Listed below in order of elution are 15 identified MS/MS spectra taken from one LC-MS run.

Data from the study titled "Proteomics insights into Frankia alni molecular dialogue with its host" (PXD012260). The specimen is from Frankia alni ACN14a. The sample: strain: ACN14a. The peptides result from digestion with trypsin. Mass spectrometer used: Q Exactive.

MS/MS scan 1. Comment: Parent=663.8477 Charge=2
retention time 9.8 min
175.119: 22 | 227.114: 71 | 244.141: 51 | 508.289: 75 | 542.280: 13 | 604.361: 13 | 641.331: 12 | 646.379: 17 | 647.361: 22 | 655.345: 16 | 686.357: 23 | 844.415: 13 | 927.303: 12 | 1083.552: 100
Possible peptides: {"SRPAASAPGAAGSAR": 0.90}
Fragment annotation:
- y13, 1083.552
- b2-NH3, 227.114
- b2, 244.141
- y8, 686.357
- y1, 175.119
- y13^2, 542.280
- b7, 641.331

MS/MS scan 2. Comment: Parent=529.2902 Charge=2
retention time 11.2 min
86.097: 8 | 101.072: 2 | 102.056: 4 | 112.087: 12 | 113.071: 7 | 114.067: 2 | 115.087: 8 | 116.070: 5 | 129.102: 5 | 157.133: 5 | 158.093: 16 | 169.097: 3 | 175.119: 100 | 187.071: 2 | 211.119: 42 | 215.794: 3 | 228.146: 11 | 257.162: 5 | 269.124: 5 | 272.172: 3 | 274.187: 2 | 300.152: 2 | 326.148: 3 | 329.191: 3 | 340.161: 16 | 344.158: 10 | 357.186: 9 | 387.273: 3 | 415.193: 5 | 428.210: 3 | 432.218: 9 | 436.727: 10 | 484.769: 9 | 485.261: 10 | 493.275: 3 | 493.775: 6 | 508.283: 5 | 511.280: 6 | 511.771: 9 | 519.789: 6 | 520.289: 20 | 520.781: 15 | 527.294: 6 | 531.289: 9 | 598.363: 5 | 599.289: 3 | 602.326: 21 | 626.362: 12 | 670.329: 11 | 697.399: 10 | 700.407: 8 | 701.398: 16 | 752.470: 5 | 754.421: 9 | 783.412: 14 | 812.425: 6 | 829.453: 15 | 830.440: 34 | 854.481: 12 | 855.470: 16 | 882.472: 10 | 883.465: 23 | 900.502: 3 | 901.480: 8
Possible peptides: {"AREVAVAGER": 0.99}
Fragment annotation:
- y1, 175.119
- b2-NH3, 211.119
- y8, 830.440
- b9, 883.465
- y6, 602.326
- precursor-H2O^2, 520.289
- b3-NH3, 340.161
- y1-NH3, 158.093
- a9, 855.470
- y7, 701.398
- precursor-NH3^2, 520.781
- b6, 626.362
- immonium R-NH3, 112.087
- b2, 228.146
- y9-NH3^2, 485.261
- y3-NH3, 344.158
- b7, 697.399
- y4, 432.218
- y5, 531.289
- b8, 754.421
- b3, 357.186
- y9-H2O^2, 484.769
- b5, 527.294
- y8-H2O, 812.425
- y9^2, 493.775
- y4-NH3, 415.193
- a6, 598.363
- immonium E, 102.056
- a3, 329.191
- internal-GE, 187.071

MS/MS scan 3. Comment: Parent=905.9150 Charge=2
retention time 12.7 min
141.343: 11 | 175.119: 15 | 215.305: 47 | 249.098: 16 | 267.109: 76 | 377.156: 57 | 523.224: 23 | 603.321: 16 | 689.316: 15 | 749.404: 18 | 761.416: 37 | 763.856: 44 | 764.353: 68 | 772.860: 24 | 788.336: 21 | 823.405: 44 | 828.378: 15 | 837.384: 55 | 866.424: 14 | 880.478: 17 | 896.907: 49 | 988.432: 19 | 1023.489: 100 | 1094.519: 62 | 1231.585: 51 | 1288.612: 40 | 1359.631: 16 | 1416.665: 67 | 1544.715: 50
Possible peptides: {"HEQGAGHAAEGYAQATGR": 0.99}
Fragment annotation:
- y10, 1023.489
- b2, 267.109
- y16-NH3^2, 764.353
- y15, 1416.665
- y11, 1094.519
- b3-H2O, 377.156
- y17^2, 837.384
- y12, 1231.585
- y16, 1544.715
- precursor-H2O^2, 896.907
- y16-H2O^2, 763.856
- y8, 823.405
- y13, 1288.612
- y16^2, 772.860
- b5, 523.224
- b8, 788.336
- b10, 988.432
- y6, 603.321
- y14, 1359.631
- b2-H2O, 249.098
- y17-H2O^2, 828.378
- y1, 175.119

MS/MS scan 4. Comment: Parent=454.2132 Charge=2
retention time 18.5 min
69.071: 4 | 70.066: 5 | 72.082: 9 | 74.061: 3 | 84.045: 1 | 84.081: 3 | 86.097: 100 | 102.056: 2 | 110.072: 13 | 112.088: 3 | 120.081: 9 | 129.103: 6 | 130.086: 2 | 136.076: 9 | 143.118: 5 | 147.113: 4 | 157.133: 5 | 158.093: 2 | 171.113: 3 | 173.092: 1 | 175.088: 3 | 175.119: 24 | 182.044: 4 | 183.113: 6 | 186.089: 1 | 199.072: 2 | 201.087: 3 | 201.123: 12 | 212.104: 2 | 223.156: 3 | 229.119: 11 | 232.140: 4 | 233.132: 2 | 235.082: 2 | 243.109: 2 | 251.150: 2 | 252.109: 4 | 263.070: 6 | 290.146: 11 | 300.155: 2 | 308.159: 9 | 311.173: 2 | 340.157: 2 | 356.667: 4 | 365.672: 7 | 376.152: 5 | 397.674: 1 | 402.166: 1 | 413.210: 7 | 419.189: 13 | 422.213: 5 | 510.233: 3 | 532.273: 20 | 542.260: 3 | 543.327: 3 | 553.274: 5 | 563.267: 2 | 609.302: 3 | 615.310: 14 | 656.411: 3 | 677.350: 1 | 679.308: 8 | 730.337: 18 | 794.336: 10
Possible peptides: {"IDM(ox)IEDR": 0.99}
Fragment annotation:
- immonium L/I, 86.097
- y1, 175.119
- y4, 532.273
- y6-CH4SO, 730.337
- y5-CH4SO, 615.310
- y3, 419.189
- a2, 201.123
- b2, 229.119
- y2, 290.146
- y6, 794.336
- y5-CH4SO^2, 308.159
- y5, 679.308
- y6-CH4SO^2, 365.672
- internal-DM(ox), 263.070
- b3, 376.152
- precursor-CH4SO^2, 422.213
- immonium R-NH3, 112.088
- y5^2, 340.157
- y1-NH3, 158.093
- immonium E, 102.056
- y3-NH3, 402.166
- y6^2, 397.674
- immonium E-H2O, 84.045

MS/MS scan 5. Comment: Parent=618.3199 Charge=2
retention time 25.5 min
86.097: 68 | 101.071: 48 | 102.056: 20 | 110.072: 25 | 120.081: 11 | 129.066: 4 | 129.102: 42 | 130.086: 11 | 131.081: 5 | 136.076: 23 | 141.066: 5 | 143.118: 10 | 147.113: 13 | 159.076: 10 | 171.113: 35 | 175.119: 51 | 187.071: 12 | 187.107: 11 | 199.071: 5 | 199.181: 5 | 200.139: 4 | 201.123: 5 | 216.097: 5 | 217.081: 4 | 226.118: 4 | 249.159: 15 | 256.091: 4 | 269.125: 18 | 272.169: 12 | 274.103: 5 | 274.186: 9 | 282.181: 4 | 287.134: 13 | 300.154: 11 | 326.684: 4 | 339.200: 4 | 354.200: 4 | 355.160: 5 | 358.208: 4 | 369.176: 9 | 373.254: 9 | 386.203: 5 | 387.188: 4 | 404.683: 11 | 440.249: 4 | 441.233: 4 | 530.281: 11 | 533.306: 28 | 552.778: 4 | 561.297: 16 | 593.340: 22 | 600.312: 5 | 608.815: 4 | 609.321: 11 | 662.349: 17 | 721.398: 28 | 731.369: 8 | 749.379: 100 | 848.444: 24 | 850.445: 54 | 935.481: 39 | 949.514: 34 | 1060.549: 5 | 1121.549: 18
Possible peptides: {"ASQVEQGYVVR": 0.98}
Fragment annotation:
- y7, 850.445
- y1, 175.119
- immonium Q, 101.071
- y8, 949.514
- y6, 721.398
- immonium Y, 136.076
- y5, 593.340
- immonium E, 102.056
- b3-H2O, 269.125
- b3, 287.134
- precursor-H2O^2, 609.321
- y9-H2O^2, 530.281
- b2, 159.076
- b4-NH3, 369.176
- y3, 373.254
- y2, 274.186
- y9-NH3, 1060.549
- a2, 131.081
- b4, 386.203
- b2-H2O, 141.066
- a4, 358.208

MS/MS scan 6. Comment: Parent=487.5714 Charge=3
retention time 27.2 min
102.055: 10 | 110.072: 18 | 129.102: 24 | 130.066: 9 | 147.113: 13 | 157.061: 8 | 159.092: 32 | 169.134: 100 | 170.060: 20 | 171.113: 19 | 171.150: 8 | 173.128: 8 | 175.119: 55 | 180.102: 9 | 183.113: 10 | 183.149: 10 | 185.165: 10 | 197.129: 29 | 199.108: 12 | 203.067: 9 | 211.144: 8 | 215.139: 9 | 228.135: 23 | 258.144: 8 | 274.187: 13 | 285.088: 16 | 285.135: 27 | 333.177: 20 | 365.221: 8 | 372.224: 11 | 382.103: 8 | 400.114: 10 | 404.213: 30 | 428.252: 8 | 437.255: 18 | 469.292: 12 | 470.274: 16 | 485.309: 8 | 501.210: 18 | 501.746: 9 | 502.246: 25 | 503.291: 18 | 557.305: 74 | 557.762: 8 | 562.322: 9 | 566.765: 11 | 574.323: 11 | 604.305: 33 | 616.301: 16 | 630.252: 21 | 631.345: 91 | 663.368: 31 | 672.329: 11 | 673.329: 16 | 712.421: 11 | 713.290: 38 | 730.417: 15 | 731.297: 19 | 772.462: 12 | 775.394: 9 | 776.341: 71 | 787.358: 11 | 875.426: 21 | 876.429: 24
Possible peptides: {"HFTDETVGAVAGEK": 0.99}
Fragment annotation:
- y7, 631.345
- b6-H2O, 713.290
- y4, 404.213
- b2, 285.135
- y1-H2O, 129.102
- internal-VGA, 228.135
- b5, 630.252
- y3, 333.177
- b6, 731.297
- immonium H, 110.072
- y5, 503.291
- b4, 501.210
- y8, 730.417
- y1, 147.113
- y6, 574.323
- immonium E, 102.055
- y2-NH3^2, 130.066
- y2-H2O, 258.144

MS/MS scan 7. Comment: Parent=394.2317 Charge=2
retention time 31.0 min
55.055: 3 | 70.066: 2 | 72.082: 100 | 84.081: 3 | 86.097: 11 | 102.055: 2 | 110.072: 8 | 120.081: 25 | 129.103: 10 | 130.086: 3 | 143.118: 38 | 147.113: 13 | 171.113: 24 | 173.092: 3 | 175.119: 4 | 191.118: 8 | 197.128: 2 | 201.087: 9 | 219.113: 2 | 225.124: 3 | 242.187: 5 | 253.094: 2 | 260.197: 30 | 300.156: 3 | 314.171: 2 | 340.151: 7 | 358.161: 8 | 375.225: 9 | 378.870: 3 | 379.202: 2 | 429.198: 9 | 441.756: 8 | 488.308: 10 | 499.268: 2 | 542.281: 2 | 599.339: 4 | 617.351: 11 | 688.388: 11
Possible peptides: {"VAELDLK": 0.99}
Fragment annotation:
- immonium V, 72.082
- a2, 143.118
- y2, 260.197
- b2, 171.113
- y1, 147.113
- y5, 617.351
- y6, 688.388
- immonium L/I, 86.097
- y1-H2O, 129.103
- y4, 488.308
- y3, 375.225
- internal-AE, 201.087
- internal-AELD, 429.198
- internal-ELD, 358.161
- internal-ELD-H2O, 340.151
- y2-H2O, 242.187
- y5-H2O, 599.339
- immonium K-NH3, 84.081
- y1-NH3, 130.086
- b3, 300.156
- internal-AE-CO, 173.092
- immonium E, 102.055
- internal-AEL, 314.171

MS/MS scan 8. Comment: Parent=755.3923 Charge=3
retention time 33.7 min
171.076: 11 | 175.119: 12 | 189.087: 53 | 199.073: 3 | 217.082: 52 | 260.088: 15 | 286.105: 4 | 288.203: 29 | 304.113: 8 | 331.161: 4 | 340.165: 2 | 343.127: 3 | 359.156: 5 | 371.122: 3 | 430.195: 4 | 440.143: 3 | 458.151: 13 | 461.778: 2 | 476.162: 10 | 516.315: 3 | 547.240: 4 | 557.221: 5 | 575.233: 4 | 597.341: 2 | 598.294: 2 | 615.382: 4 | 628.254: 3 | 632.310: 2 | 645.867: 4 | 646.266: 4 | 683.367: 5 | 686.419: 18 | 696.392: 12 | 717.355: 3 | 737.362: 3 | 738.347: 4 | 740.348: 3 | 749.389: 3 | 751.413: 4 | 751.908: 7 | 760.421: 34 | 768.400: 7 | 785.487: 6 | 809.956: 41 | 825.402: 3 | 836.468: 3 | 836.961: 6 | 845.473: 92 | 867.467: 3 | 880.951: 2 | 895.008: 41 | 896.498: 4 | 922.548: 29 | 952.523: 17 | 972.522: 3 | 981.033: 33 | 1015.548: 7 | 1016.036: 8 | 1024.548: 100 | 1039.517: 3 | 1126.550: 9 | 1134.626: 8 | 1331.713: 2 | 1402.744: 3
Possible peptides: {"SESGDVAVQTRPDHVAVVEIR": 0.99}
Fragment annotation:
- y19^2, 1024.548
- y15^2, 845.473
- a2, 189.087
- b2, 217.082
- y16^2, 895.008
- y14^2, 809.956
- y13^2, 760.421
- y18^2, 981.033
- y2, 288.203
- y8, 922.548
- y6, 686.419
- y17^2, 952.523
- internal-SGD, 260.088
- b5-H2O, 458.151
- y12^2, 696.392
- y1, 175.119
- b5, 476.162
- y19-NH3^2, 1016.036
- y10, 1134.626
- b3, 304.113
- y13-NH3^2, 751.908
- y19-H2O^2, 1015.548
- y7, 785.487
- y15-NH3^2, 836.961
- y19^3, 683.367
- b6-H2O, 557.221
- internal-SGDV, 359.156
- y11^2, 645.867
- y5, 615.382
- b3-H2O, 286.105
- b6, 575.233
- b7, 646.266
- y13-H2O^2, 751.413
- a6, 547.240
- precursor-H2O^3, 749.389
- b7-H2O, 628.254
- b4-H2O, 343.127
- b2-H2O, 199.073
- b14^2, 740.348
- y4, 516.315
- b16^2, 825.402
- y15-H2O^2, 836.468
- y18-NH3^2, 972.522
- y8^2, 461.778

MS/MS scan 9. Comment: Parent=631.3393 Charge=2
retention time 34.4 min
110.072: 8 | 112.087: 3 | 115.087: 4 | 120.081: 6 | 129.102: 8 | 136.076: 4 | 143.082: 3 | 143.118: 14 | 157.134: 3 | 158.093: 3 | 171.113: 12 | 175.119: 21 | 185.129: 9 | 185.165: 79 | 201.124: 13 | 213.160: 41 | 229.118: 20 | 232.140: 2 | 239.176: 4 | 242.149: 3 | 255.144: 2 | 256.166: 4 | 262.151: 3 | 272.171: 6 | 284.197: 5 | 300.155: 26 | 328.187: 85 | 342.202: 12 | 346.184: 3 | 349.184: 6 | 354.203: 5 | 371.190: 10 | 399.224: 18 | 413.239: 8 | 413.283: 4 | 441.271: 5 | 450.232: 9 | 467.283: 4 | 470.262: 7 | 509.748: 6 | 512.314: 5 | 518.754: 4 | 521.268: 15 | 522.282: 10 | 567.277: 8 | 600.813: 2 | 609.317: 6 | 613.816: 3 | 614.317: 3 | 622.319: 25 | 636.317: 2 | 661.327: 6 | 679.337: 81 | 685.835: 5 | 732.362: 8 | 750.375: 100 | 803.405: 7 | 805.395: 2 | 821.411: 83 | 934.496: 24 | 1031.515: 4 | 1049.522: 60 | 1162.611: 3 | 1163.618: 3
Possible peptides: {"VLDLAAGTATSSR": 0.99}
Fragment annotation:
- y8, 750.375
- b3, 328.187
- y9, 821.411
- y7, 679.337
- a2, 185.165
- y11, 1049.522
- b2, 213.160
- internal-DLA, 300.155
- y6, 622.319
- y10, 934.496
- y1, 175.119
- internal-LD, 229.118
- y5, 521.268
- internal-LD-CO, 201.124
- internal-LDL, 342.202
- internal-DLAA, 371.190
- internal-LA, 185.129
- y4, 450.232
- internal-LDLA, 413.239
- y8-H2O, 732.362
- y9-H2O, 803.405
- y3, 349.184
- y7-H2O, 661.327
- b4, 441.271
- y11-H2O, 1031.515
- internal-LAA, 256.166
- internal-AA-CO, 115.087
- y2, 262.151
- immonium R-NH3, 112.087
- y12+i, 1163.618
- y1-NH3, 158.093
- y12, 1162.611
- internal-LA-CO, 157.134
- internal-AA, 143.082

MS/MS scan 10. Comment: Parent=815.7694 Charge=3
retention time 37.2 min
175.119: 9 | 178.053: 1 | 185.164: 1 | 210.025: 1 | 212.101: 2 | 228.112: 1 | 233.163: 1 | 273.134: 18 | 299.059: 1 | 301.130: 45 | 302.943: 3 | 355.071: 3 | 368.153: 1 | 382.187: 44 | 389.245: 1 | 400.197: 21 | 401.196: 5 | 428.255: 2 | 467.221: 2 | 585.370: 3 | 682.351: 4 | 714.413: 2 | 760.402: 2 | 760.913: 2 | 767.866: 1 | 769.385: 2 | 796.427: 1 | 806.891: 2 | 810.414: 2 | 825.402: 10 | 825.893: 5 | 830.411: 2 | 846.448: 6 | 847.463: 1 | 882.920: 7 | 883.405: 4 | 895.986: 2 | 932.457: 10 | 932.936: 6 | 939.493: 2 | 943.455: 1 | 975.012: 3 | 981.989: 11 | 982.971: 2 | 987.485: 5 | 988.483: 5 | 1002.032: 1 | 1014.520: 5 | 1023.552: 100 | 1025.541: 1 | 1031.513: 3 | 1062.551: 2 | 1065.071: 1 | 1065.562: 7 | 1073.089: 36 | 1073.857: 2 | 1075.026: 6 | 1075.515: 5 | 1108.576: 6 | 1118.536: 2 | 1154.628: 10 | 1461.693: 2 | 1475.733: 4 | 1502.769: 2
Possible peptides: {"HYVPASVTAPSARPAPEELPSIR": 0.99}
Fragment annotation:
- y20^2, 1023.552
- b2, 301.130
- b3-H2O, 382.187
- y21^2, 1073.089
- b3, 400.197
- a2, 273.134
- y22^2, 1154.628
- y1, 175.119
- y16^2, 846.448
- y19^2, 975.012
- y5, 585.370
- y18^2, 939.493
- y17^2, 895.986
- y14^2, 760.402
- y14-NH3, 1502.769
- y6, 714.413

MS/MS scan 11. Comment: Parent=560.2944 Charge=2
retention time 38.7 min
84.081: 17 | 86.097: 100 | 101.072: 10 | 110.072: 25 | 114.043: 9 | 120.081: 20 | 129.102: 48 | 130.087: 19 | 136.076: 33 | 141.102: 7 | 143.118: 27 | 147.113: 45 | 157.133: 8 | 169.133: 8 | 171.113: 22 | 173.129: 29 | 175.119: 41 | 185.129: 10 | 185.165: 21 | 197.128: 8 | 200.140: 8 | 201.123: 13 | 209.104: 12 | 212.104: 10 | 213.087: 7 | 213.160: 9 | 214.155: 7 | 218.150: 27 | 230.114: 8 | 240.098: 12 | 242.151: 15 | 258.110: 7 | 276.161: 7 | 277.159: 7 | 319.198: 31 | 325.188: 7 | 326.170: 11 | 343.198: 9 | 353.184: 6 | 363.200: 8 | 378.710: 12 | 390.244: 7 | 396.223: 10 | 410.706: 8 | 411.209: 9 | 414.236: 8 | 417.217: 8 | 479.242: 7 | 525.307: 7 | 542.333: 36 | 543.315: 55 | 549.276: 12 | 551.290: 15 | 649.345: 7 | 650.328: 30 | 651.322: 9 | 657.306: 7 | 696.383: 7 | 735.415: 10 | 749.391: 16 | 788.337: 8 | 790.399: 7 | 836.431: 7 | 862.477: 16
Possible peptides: {"QELVTWSTR": 0.99}
Fragment annotation:
- immonium L/I, 86.097
- y1, 175.119
- y5, 650.328
- y6, 749.391
- y7, 862.477
- precursor-H2O^2, 551.290
- y4, 549.276
- b2-H2O, 240.098
- a1, 101.072
- a3, 343.198
- a2, 230.114
- y3, 363.200
- y2, 276.161
- b2, 258.110
- b3-H2O, 353.184

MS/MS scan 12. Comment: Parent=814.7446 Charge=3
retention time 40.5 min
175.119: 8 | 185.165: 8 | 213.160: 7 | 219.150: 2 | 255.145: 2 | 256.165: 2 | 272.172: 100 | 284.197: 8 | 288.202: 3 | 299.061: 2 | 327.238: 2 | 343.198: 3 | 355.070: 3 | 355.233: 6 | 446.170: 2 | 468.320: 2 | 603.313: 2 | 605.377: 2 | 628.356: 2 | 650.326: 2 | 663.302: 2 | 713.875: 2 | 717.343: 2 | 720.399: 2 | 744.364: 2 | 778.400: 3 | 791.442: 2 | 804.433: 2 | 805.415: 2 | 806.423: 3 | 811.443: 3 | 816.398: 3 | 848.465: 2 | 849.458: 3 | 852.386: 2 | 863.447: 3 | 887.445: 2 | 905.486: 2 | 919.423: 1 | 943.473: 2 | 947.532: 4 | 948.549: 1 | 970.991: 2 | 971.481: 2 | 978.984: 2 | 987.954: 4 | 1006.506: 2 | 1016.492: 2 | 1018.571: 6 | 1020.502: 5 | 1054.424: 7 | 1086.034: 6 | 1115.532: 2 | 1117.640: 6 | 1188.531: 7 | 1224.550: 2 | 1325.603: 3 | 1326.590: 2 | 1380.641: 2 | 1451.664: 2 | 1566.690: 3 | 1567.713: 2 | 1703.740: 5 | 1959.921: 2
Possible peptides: {"VLAALHDAGVAVHGDEAVC(cam)AVDPR": 0.99}
Fragment annotation:
- y2, 272.172
- a2, 185.165
- y1, 175.119
- b3, 284.197
- y11, 1188.531
- b2, 213.160
- b22^2, 1086.034
- b11, 1018.571
- b4, 355.233
- b12, 1117.640
- y19^2, 987.954
- b10, 947.532
- b16^2, 778.400
- b18^2, 863.447
- y12, 1325.603
- y7, 816.398
- b19^2, 943.473
- y12^2, 663.302
- b9, 848.465
- a4, 327.238
- b20^2, 978.984
- y6, 717.343
- internal-LAA, 256.165
- b7, 720.399
- b15^2, 713.875
- y9, 1016.492
- b6, 605.377
- y22^2, 1115.532
- y8, 887.445
- y2-NH3, 255.145
- internal-C(cam)AVD, 446.170
- b8, 791.442
- b5, 468.320
- y18^2, 919.423

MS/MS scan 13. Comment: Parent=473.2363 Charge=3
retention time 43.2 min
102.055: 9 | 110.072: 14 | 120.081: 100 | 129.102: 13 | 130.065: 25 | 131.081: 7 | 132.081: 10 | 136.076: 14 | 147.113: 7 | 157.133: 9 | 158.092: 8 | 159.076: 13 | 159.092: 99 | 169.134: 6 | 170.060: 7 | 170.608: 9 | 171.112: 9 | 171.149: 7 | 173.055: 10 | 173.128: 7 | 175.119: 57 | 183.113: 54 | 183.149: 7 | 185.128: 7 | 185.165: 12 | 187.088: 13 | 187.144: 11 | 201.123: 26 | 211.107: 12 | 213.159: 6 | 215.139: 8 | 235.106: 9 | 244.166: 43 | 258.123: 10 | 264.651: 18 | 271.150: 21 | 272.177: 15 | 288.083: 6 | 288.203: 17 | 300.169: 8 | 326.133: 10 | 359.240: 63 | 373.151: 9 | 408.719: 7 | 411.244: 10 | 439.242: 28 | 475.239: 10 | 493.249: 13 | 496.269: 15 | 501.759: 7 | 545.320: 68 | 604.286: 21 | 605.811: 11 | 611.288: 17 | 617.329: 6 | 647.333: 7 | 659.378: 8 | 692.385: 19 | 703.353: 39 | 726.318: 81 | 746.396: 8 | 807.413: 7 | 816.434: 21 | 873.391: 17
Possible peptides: {"RGGPAGDDFWALR": 0.99}
Fragment annotation:
- immonium F, 120.081
- immonium W, 159.092
- b8, 726.318
- y4, 545.320
- y3, 359.240
- y1, 175.119
- b5, 439.242
- b3, 271.150
- y5, 692.385
- y4-NH3^2, 264.651
- y2, 288.203
- b7, 611.288
- b9, 873.391
- b6, 496.269
- a5, 411.244
- internal-WA, 258.123
- internal-GD, 173.055
- internal-AL-CO, 157.133
- y1-NH3, 158.092
- y6, 807.413
- internal-AL, 185.128
- internal-GDD, 288.083
Probable second peptide in the scan: EVDAWIVEHYR, 3+, precursor 472.90. Ions: y3 475.239, y4 604.286, y5 703.353, y6 816.434

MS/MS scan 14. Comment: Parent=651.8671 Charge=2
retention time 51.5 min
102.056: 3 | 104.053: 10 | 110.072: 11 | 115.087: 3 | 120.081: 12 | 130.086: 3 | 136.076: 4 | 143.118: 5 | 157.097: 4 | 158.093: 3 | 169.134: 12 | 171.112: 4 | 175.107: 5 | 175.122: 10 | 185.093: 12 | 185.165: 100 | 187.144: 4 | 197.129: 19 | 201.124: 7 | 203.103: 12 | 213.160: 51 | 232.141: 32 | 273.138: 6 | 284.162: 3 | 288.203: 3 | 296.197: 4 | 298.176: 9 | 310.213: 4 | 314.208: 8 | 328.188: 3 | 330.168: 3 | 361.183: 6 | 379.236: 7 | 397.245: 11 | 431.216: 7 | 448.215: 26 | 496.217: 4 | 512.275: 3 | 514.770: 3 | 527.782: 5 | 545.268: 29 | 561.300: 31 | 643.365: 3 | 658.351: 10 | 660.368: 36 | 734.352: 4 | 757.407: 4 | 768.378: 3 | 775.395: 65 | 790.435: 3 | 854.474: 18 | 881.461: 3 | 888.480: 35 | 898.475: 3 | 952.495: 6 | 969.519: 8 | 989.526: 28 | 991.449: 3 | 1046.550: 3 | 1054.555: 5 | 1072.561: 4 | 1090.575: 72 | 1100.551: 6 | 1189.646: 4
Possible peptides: {"LVTTLDVLSEGR": 0.99}
Fragment annotation:
- a2, 185.165
- y10, 1090.575
- y7, 775.395
- b2, 213.160
- y6, 660.368
- y8, 888.480
- y2, 232.141
- y5, 561.300
- y9, 989.526
- y4, 448.215
- internal-TT-H2O, 185.093
- internal-TT, 203.103
- b4-H2O, 397.245
- b3, 314.208
- internal-VT, 201.124
- internal-TTLD, 431.216
- y3, 361.183
- internal-TT-CO, 175.107
- y10-H2O, 1072.561
- y11, 1189.646
- b3-H2O, 296.197
- internal-LDV, 328.188
- internal-TLD, 330.168
- b6, 643.365
- immonium E, 102.056
- y1-NH3, 158.093

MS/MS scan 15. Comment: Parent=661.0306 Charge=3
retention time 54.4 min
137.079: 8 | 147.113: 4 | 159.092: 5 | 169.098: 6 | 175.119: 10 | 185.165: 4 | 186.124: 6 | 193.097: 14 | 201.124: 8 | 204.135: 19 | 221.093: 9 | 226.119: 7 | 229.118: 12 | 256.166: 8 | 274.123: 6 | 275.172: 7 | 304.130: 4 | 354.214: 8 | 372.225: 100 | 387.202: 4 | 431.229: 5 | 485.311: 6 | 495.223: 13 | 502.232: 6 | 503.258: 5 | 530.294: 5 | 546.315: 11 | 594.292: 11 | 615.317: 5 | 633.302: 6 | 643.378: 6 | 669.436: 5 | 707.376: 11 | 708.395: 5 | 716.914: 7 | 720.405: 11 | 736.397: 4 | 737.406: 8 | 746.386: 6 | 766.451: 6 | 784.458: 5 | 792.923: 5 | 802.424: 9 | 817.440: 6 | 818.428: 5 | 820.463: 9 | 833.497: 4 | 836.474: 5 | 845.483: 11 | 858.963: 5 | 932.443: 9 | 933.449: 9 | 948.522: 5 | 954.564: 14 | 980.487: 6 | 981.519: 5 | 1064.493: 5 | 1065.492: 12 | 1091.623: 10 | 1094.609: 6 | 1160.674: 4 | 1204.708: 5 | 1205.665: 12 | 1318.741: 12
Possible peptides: {"AGYGTVEVLHGLDLAIPAGK": 0.99}
Fragment annotation:
- y4, 372.225
- y2, 204.135
- y10, 954.564
- internal-GY-CO, 193.097
- internal-VE, 229.118
- y17^2, 845.483
- y11^2, 546.315
- y11, 1091.623
- internal-GY, 221.093
- y4-H2O, 354.214
- internal-TV, 201.124
- y3, 275.172
- internal-PAG, 226.119
- y14^2, 716.914
- y5, 485.311
- y15^2, 766.451
- internal-PA, 169.098
- y2-H2O, 186.124
- y14-NH3^2, 708.395
- y8, 784.458
- y17-H2O^2, 836.474
- y7, 669.436
- y12, 1204.708
- y1, 147.113